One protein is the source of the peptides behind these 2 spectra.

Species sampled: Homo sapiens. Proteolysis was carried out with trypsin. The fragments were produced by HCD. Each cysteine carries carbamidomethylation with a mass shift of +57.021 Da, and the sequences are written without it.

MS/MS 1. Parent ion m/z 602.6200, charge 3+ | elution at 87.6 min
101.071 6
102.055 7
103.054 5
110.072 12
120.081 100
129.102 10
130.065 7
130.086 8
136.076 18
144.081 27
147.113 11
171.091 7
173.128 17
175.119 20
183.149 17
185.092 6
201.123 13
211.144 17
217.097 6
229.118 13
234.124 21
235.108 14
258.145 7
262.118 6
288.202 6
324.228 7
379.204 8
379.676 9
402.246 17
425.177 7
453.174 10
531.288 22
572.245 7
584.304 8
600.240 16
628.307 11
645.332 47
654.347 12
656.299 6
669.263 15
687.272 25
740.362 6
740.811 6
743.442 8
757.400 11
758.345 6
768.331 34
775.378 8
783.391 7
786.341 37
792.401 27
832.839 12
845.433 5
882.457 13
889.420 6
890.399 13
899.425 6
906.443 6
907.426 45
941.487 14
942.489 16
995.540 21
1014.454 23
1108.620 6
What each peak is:
  175.12 y1 +R
  288.20 y2 +I
  402.25 y3 +N
  531.29 y4 +Q(deam)
  645.33 y5 +N
  792.40 y6 +F
  907.43 y7 +D
  453.17 b4
  600.24 b5 +F
  687.27 b6 +S
  786.34 b7 +V
  899.43 b8 +I
  1014.45 b9 +D
  628.31 y5-NH3
  775.38 y6-NH3
  889.42 y7-H2O
  890.40 y7-NH3
  669.26 b6-H2O
  768.33 b7-H2O
  425.18 a4
  572.25 a5
  758.35 a7
  201.12 internal-ID-CO
  217.10 internal-FS-H2O
  229.12 internal-ID
  234.12 internal-FN-CO
  235.11 internal-FS
  262.12 internal-FN
  102.06 imm. E
  110.07 imm. H
  120.08 imm. F
Ranking: {"AEDHFSVIDFNQ(deam)NIR": "probable", "AEDHFSVIDFNQN(deam)IR": "outside chance"}

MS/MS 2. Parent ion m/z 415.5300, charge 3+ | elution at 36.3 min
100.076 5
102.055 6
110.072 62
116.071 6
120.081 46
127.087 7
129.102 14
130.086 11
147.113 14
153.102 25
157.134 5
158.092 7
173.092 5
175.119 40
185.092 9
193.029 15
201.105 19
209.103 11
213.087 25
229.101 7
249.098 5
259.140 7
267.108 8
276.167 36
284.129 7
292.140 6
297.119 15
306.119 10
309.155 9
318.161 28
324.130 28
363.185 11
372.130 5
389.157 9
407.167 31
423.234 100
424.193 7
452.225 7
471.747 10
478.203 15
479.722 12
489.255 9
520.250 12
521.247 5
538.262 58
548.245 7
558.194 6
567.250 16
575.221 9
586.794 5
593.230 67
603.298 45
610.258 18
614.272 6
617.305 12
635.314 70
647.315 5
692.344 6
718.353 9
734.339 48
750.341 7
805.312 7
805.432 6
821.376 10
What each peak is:
  175.12 y1 +R
  276.17 y2 +T
  423.23 y3 +F
  538.26 y4 +D
  635.31 y5 +P
  318.16 y5++
  750.34 y6 +D
  821.38 y7 +A
  479.72 y8++ +H
  424.19 b3 +(carb)-DKH
  610.26 b5 +AD
  158.09 y1-NH3
  520.25 y4-H2O
  617.31 y5-H2O
  309.16 y5-H2O++
  407.17 b3-NH3
  478.20 b4-NH3
  593.23 b5-NH3
  297.12 b5-NH3++
  805.31 b7-NH3
  259.14 a2
  185.09 internal-DP-CO
  209.10 internal-HA
  213.09 internal-DP
  324.13 internal-HAD
  452.23 internal-KHAD
  110.07 imm. H
  120.08 imm. F
Ranking: {"(carb)-DKHADPDFTR": "probable"}

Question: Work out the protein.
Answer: Inter-alpha-trypsin inhibitor heavy chain H2 (ITIH2, P19823).

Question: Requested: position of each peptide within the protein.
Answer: AEDHFSVIDFNQNIR (342-356), DKHADPDFTR (572-581).

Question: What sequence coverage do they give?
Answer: Coverage by residue: 25 of 946 (3%).